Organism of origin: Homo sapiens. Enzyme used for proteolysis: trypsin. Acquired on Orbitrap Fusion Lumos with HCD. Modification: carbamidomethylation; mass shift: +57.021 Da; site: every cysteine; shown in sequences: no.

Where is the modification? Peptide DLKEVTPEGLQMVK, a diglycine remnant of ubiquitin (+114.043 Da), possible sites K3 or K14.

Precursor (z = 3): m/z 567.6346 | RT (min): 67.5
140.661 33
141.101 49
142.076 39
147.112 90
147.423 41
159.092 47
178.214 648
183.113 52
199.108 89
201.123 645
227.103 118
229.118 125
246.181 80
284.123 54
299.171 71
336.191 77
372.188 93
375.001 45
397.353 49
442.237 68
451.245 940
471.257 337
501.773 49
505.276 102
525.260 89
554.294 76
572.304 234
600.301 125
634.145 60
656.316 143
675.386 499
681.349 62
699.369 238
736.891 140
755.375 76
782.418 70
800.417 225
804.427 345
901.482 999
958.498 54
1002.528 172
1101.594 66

With the modification on K3 there is a fit to y8²⁺ at 451.245, y6 at 675.386 and y8 at 901.482; with it on K14 there is not. Site = K3; peptide = DLK[GG]EVTPEGLQMVK.

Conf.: confident, 99%
Fragment annotation: 901.48: y8 | 451.25: y8²⁺ | 201.12: a2 | 675.39: y6 | 804.43: y7 | 471.26: b3 | 699.37: b5 | 572.30: a4 | 800.42: b6 | 1002.53: y9 | 736.89: y12²⁺ | 600.30: b4 | 229.12: b2 | 227.10: int PE | 505.28: y4 | 372.19: int K[GG]E | 147.11: y1 | 199.11: int TP | 246.18: y2 | 299.17: int GLQ | 442.24: y8-H2O²⁺ | 1101.59: y10 | 681.35: b5-H2O | 284.12: int PEG | 501.77: y9²⁺